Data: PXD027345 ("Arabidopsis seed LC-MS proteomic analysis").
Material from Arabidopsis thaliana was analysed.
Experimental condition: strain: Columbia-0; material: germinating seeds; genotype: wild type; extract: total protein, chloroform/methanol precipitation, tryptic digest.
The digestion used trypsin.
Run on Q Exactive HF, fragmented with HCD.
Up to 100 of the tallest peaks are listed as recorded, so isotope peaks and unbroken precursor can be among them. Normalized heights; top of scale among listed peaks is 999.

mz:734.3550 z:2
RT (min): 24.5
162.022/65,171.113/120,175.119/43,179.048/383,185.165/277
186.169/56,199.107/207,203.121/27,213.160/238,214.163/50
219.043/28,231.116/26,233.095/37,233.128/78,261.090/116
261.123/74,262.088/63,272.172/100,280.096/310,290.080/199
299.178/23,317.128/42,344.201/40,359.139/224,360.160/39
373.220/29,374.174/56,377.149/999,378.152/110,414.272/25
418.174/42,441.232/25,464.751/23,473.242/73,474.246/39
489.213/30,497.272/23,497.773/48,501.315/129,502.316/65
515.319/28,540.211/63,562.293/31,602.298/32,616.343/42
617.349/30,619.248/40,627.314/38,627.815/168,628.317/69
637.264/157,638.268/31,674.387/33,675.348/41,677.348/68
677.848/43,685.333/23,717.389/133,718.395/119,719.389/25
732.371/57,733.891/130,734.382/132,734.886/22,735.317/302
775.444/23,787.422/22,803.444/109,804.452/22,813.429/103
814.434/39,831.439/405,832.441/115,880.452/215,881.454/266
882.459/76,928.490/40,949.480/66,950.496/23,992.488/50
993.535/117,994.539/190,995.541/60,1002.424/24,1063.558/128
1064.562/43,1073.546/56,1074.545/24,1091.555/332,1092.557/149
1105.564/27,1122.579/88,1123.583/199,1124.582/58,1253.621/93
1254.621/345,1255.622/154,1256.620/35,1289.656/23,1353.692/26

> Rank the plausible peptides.
KTLATC(cam)GVPYPTC(cam)
P(correct): 99%
Alternative assignments: none

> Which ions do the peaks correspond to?
* 377.149 = y3
* 831.439 = b8
* 179.048 = y1
* 1091.555 = b10
* 280.096 = y2
* 359.139 = y3-H2O
* 637.264 = y5
* 1092.557 = b10 isotope
* 1063.558 = a10
* 832.441 = b8 isotope
* 378.152 = y3 isotope
* 803.444 = a8
* 813.429 = b8-H2O
* 540.211 = y4
* 262.088 = y2-H2O
* 732.371 = b7
* 1073.546 = b10-H2O
* 1064.562 = a10 isotope
* 418.174 = internal TC(cam)GV
* 317.128 = internal C(cam)GV
* 675.348 = b6
* 928.490 = b9
* 619.248 = y5-H2O
* 814.434 = b8-H2O isotope
* 638.268 = y5 isotope
* 515.319 = b5
* 414.272 = b4
* 1074.545 = b10-H2O isotope
* 464.751 = b9++
* 1289.656 = b12
* 804.452 = a8 isotope
Looks chimeric with: IVMELYTDKTPR, charge 2, m/z 733.39; its peaks: y1 175.119, b2 213.160, y2 272.172, b3 344.201, y3 373.220, b4 473.242, y4 501.315, y5 616.343, y6 717.389, y7 880.452, y8 993.535, y9 1122.579, y10 1253.621